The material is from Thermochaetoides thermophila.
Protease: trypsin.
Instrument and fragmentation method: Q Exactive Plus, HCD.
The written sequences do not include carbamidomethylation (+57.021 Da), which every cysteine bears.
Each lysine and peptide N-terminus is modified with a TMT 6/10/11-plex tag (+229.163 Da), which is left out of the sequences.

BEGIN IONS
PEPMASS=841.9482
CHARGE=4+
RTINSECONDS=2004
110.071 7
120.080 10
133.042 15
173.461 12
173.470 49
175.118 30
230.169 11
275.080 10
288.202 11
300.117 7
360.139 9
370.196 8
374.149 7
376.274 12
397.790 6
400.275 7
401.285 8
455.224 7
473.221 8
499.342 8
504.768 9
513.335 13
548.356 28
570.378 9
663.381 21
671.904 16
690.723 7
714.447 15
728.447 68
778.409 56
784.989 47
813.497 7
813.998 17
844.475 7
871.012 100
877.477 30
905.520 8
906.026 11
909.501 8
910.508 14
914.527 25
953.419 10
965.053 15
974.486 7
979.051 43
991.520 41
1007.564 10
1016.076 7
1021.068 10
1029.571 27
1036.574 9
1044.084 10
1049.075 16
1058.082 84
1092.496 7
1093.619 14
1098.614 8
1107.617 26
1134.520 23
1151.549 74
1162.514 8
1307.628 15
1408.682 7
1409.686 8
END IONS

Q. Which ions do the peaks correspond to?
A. 175.118 = y1 +R | 288.202 = y2 +I | 401.285 = y3 +L | 548.356 = y4 +F | 663.381 = y5 +D | 778.409 = y6 +D | 877.477 = y7 +V | 991.520 = y8 +N | 1151.549 = y9 +C | 1307.628 = y11 +GV | 1408.682 = y12 +T | 400.275 = b2 +GL | 499.342 = b3 +V | 570.378 = b4 +A | 513.335 = b8++ | 671.904 = b11++ +PGY | 728.447 = b12++ +I | 784.989 = b13++ +L | 813.497 = b14++ +G | 871.012 = b15++ +D | 914.527 = b16++ +S | 979.051 = b17++ +E | 1029.571 = b18++ +T | 1058.082 = b19++ +G | 1107.617 = b20++ +V | 974.486 = y8-NH3 | 1134.520 = y9-NH3 | 905.520 = b16-H2O++ | 1021.068 = b18-NH3++ | 1049.075 = b19-H2O++ | 1098.614 = b20-H2O++ | 275.080 = internal-CN | 374.149 = internal-VCN | 120.080 = imm. F | 133.042 = imm. C(cam) | 230.169 = whole tag | 906.026 = b16-H2O++ isotope | 1409.686 = y12 isotope

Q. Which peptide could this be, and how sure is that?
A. GLVASIVRPGYILGDSETGVCNVDDFLIR 0.99